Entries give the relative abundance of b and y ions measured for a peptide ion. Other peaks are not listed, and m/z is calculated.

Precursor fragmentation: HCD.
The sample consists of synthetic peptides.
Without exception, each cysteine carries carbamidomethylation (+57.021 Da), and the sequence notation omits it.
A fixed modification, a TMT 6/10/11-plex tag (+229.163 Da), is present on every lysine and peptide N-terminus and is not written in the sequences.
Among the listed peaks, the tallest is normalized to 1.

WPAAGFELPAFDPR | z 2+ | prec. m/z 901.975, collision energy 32
175.119 0.05 (y1),
272.172 1.00 (y2),
416.250 0.21 (b1),
584.339 0.03 (b3),
655.377 0.03 (b4),
702.357 0.01 (y6),
712.398 0.01 (b5),
815.441 0.02 (y7),
859.466 0.02 (b6),
988.509 0.06 (b7),
1101.593 0.07 (b8),
1148.573 0.01 (y10),
1387.700 0.07 (y13),
1531.778 0.13 (b12)

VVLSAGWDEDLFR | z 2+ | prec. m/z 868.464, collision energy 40
175.119 0.54 (y1),
322.187 0.12 (y2),
329.239 1.00 (b1),
428.307 0.66 (b2),
435.271 0.91 (y3),
541.391 0.30 (b3),
550.298 0.17 (y4),
628.423 0.22 (b4),
679.341 0.41 (y5),
699.460 0.11 (b5),
756.482 0.20 (b6),
794.368 0.04 (y6),
942.561 0.02 (b7),
980.447 0.02 (y7),
1037.469 0.05 (y8),
1057.588 0.05 (b8),
1108.506 0.05 (y9),
1186.631 0.01 (b9),
1195.538 0.09 (y10),
1301.657 0.05 (b10),
1308.622 0.06 (y11),
1407.690 0.05 (y12)

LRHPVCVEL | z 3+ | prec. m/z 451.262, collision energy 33
132.102 0.27 (y1),
261.145 0.01 (y2),
318.711 0.06 (b3^2),
343.254 0.01 (b1),
367.237 0.03 (b4^2),
416.771 0.38 (b5^2),
496.787 1.00 (b6^2),
499.355 0.02 (b2),
546.321 0.35 (b7^2),
610.842 0.54 (b8^2),
636.414 0.03 (b3),
832.535 0.01 (b5),
992.566 0.01 (b6)